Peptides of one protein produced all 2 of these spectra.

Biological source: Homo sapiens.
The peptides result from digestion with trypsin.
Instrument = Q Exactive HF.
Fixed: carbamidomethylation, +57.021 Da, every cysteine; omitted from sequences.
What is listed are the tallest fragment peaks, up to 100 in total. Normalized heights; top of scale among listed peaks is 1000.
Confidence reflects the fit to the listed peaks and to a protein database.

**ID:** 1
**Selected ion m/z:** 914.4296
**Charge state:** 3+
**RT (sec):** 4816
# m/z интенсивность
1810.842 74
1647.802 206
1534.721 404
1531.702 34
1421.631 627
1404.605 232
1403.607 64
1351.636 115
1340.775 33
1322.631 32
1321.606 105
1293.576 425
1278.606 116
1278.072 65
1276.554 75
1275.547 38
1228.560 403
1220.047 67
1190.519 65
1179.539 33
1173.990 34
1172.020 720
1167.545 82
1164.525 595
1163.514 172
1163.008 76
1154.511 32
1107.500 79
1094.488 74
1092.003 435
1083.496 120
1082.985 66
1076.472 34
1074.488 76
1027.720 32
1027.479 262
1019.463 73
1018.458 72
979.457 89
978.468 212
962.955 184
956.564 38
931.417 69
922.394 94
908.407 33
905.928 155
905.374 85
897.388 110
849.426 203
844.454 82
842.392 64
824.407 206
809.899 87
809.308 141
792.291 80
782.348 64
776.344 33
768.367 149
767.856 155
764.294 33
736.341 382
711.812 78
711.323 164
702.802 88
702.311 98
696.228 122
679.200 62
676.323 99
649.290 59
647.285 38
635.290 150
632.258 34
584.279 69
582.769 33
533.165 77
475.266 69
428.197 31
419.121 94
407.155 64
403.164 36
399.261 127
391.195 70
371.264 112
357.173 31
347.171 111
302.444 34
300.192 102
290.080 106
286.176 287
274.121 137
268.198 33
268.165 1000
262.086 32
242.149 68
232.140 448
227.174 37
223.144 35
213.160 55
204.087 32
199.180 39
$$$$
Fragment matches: 232.140 = y(2) | 347.171 = y(3) | 475.266 = y(4) | 635.290 = y(5) | 736.341 = y(6) | 849.426 = y(7) | 978.468 = y(8) | 1107.500 = y(9) | 1164.525 = y(10) | 582.769 = y(10)^2 | 1293.576 = y(11) | 647.285 = y(11)^2 | 1421.631 = y(12) | 711.323 = y(12)^2 | 1534.721 = y(13) | 767.856 = y(13)^2 | 1647.802 = y(14) | 824.407 = y(14)^2 | 1810.842 = y(15) | 905.928 = y(15)^2 | 962.955 = y(16)^2 | 1027.479 = y(17)^2 | 1092.003 = y(18)^2 | 1172.020 = y(19)^2 | 1228.560 = y(20)^2 | 1278.072 = y(21)^2 | 1321.606 = y(22)^2 | 286.176 = b(3) | 399.261 = b(4) | 931.417 = b(8) | 1094.488 = b(9) | 1275.547 = y(11)-H2O | 1276.554 = y(11)-NH3 | 1403.607 = y(12)-H2O | 1404.605 = y(12)-NH3 | 702.311 = y(12)-H2O^2 | 702.802 = y(12)-NH3^2 | 1018.458 = y(17)-H2O^2 | 1082.985 = y(18)-H2O^2 | 1083.496 = y(18)-NH3^2 | 1163.008 = y(19)-H2O^2 | 1163.514 = y(19)-NH3^2 | 1220.047 = y(20)-NH3^2 | 268.165 = b(3)-H2O | 1076.472 = b(9)-H2O | 371.264 = a(4) | 199.180 = int(LI-CO) | 213.160 = int(VL) | 227.174 = int(LI) | 242.149 = int(IQ) | 262.086 = int(TC) | 274.121 = int(LC) | 290.080 = int(CQ[Deamidated]) | 300.192 = int(SVL) | 391.195 = int(NYL) | 403.164 = int(LCQ[Deamidated]) | 407.155 = int(ENY) | 419.121 = int(CQ[Deamidated]E) | 533.165 = int(CQ[Deamidated]EN)
Top candidate: VSVLCQ[Deamidated]ENYLIQEGEEITCKDGR, 0.99

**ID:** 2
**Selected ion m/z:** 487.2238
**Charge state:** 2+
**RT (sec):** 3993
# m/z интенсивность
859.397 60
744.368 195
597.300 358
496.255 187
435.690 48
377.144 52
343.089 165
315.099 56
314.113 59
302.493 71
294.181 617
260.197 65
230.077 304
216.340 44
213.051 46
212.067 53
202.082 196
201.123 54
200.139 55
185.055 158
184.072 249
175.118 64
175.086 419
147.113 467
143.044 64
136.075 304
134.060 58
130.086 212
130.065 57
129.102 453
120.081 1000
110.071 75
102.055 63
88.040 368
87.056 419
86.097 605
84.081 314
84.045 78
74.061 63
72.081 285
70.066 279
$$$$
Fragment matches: 147.113 = y(1) | 294.181 = y(2) | 496.255 = y(3) | 597.300 = y(4) | 744.368 = y(5) | 859.397 = y(6) | 230.077 = b(2) | 377.144 = b(3) | 129.102 = y(1)-H2O | 130.086 = y(1)-NH3 | 212.067 = b(2)-H2O | 213.051 = b(2)-NH3 | 87.056 = a(1) | 202.082 = a(2) | 74.061 = immonium T | 84.081 = immonium K-NH3 | 88.040 = immonium D | 120.081 = immonium F
Top candidate: NDFTW[Oxidation]FK, 0.90

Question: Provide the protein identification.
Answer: Complement factor H (CFH, P08603).

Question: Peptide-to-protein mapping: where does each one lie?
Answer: NDFTWFK (521-527), VSVLCQENYLIQEGEEITCKDGR (835-857).

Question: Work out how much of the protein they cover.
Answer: 30 of 1231 residues, which is 2%.